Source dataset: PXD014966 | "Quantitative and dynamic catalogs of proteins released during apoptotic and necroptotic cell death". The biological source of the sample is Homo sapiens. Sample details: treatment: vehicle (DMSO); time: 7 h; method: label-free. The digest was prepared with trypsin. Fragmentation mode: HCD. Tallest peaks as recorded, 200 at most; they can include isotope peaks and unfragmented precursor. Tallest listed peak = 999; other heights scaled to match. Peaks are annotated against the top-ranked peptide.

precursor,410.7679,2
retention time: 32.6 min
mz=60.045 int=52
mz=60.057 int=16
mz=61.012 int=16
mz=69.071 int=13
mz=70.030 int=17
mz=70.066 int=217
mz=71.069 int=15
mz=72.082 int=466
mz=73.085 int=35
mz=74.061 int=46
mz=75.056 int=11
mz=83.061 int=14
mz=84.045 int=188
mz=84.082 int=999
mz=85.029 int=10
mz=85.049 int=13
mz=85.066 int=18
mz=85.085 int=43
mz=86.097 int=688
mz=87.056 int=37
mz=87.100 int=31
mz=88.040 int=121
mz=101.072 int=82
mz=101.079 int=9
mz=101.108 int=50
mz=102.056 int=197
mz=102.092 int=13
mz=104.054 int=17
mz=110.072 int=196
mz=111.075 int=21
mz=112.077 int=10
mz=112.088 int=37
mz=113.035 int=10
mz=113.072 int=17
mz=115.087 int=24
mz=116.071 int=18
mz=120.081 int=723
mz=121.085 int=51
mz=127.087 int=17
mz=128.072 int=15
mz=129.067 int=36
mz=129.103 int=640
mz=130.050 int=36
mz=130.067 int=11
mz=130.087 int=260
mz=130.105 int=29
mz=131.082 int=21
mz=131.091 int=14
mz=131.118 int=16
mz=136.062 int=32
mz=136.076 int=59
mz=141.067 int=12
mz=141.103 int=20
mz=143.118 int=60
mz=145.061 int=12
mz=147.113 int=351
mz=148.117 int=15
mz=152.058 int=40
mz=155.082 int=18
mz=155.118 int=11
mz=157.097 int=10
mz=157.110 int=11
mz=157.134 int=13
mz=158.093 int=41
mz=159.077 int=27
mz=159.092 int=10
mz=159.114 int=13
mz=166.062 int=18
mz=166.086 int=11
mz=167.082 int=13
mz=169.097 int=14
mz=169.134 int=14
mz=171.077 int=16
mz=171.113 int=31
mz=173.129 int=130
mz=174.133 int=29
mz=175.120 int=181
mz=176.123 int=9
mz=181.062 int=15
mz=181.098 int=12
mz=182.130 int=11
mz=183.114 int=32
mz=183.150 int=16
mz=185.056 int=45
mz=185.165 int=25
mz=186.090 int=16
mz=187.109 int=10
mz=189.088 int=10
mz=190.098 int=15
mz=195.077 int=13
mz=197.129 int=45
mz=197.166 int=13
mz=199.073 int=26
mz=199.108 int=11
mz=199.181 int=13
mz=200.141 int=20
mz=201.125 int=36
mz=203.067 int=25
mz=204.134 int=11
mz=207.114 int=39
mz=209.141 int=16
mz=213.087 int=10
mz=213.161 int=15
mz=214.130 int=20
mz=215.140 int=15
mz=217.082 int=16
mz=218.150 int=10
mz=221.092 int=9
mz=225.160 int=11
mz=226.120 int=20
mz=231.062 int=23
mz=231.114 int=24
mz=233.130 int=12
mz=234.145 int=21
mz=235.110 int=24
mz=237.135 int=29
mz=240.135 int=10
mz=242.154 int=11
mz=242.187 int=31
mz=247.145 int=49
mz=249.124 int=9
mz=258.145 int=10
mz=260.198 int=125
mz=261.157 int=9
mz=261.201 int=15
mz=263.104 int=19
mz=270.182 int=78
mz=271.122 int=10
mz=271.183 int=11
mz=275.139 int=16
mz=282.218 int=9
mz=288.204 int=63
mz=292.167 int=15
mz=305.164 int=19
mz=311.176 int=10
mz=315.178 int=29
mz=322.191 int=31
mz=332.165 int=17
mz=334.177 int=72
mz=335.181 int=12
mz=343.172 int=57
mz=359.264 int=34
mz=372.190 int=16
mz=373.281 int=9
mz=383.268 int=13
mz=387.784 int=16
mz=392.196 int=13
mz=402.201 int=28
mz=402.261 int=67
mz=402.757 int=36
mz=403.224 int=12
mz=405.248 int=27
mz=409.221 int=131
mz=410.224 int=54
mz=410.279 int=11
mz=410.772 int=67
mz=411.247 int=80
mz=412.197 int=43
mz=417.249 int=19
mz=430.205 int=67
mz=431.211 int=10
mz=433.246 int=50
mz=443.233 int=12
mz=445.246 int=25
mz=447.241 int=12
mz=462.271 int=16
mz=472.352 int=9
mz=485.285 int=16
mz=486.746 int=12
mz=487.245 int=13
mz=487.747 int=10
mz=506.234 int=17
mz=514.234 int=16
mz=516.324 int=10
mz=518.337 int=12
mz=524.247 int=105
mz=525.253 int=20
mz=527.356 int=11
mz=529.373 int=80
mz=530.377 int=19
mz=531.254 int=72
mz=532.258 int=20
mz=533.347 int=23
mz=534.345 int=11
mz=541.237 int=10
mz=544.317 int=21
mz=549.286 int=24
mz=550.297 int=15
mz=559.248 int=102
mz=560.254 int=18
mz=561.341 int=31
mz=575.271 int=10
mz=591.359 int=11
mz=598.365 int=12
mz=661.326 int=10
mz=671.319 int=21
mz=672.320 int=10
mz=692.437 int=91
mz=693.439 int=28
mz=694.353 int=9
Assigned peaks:
| m/z | ion |
|---|---|
| 147.113 | y1 +K |
| 260.198 | y2 +L |
| 359.264 | y3 +V |
| 472.352 | y4 +I |
| 529.373 | y5 +G |
| 692.437 | y6 +Y |
| 292.167 | b2 +KY |
| 462.271 | b4 +GI |
| 561.341 | b5 +V |
| 129.103 | y1-H2O |
| 130.087 | y1-NH3 |
| 242.187 | y2-H2O |
| 275.139 | b2-NH3 |
| 332.165 | b3-NH3 |
| 445.246 | b4-NH3 |
| 544.317 | b5-NH3 |
| 101.108 | a1 |
| 533.347 | a5 |
| 402.261 | prec-NH3^2+ |
| 410.772 | prec^2+ |
| 270.182 | int. GIV |
| 334.177 | int. YGI |
| 383.268 | int. GIVL |
| 433.246 | int. YGIV |
| 72.082 | immonium V |
| 84.082 | immonium K-NH3 |
| 86.097 | immonium L/I |
| 136.076 | immonium Y |
| 73.085 | immonium V iso1 |
| 87.100 | immonium L/I iso1 |
| 131.091 | y1-NH3 iso1 |
| 148.117 | y1 iso1 |
| 261.201 | y2 iso1 |
| 271.183 | int. GIV iso1 |
| 335.181 | int. YGI iso1 |
| 530.377 | y5 iso1 |
| 693.439 | y6 iso1 |
Peptide candidates:
1. KYGIVLK | 0.98
Modifications: none
Monoisotopic mass: 819.5218 Da
Precursor error: -0.7 ppm
Share of listed intensity explained: 45%
Backbone bonds with an ion: 6 of 6
Protein: General transcription factor IIF subunit 1 (GTF2F1, P35269)
Location: 83-89
Taxon: Homo sapiens
Order not fixed by the main ion series: none